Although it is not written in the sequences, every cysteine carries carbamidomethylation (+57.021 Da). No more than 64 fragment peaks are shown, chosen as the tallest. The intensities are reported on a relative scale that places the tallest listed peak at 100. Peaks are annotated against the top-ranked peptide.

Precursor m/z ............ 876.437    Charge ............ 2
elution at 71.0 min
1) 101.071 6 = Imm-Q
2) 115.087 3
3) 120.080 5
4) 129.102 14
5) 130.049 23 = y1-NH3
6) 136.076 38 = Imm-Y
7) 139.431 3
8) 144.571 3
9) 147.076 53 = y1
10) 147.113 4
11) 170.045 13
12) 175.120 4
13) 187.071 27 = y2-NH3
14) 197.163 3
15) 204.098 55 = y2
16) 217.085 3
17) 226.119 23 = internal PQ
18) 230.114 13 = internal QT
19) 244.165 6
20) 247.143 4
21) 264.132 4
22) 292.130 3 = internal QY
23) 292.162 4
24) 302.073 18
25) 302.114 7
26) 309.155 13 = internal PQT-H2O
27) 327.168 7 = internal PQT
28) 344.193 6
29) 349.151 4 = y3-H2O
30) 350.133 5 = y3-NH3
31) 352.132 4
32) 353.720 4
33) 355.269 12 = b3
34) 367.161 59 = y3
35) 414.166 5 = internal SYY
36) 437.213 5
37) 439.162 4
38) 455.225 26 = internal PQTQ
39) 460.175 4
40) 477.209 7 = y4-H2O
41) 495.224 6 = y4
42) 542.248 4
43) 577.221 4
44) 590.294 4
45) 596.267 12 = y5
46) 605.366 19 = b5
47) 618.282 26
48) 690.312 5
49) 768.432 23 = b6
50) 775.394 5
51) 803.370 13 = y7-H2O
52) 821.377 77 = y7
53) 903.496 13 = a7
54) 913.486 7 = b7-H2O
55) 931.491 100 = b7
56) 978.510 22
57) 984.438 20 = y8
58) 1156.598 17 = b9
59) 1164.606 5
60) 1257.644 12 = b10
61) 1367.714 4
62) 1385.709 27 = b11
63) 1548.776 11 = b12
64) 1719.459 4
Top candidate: KLLSYYYPQTQYGQ
Estimated probability: 99%
Other possibilities: n/a
Mods: none; Chemical formula: C83H118N18O24; Precursor neutral mass: 1750.859 Da; Residues the ladder does not order: K1-L3, S4-Y5, P8-Q9

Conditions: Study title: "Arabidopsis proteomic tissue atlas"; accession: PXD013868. The analysed material came from Arabidopsis thaliana. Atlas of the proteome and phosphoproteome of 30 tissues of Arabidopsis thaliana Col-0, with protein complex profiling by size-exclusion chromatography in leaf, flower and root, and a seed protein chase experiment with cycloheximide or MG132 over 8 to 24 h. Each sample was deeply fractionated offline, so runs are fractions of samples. The sample: strain: Columbia-0; genotype: wild type. The sample was digested using trypsin. Spectra were acquired by HCD fragmentation; the instrument was Q Exactive HF.